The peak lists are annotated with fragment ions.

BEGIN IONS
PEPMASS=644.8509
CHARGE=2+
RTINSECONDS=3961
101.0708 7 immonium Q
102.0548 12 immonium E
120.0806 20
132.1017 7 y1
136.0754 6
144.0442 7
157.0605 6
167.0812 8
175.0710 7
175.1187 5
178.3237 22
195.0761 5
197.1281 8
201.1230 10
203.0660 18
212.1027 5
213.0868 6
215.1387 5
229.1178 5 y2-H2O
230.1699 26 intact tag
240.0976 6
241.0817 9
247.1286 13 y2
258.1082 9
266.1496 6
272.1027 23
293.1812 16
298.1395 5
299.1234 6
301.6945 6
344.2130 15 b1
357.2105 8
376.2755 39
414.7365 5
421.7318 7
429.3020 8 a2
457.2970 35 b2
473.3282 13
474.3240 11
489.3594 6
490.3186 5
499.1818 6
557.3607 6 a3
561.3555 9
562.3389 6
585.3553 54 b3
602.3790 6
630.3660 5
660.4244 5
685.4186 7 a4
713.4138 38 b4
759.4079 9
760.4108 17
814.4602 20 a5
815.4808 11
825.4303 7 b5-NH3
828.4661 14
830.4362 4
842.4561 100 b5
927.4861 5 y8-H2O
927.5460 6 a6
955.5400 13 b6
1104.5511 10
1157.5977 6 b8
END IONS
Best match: (tmt)-NLQQEISDL (99%)
Calculated monoisotopic mass: 1287.6873 Da | Mass error: -0.1 ppm | Explained intensity: 48% | Bond coverage: 8 of 8 | Residues the ladder does not order: none

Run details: The sample was taken from Mus musculus. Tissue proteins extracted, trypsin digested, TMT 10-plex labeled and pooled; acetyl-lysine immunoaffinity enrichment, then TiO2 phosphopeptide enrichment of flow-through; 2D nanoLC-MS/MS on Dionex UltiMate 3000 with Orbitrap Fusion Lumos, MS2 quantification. The peptides result from digestion with trypsin. Instrument: Orbitrap Fusion Lumos.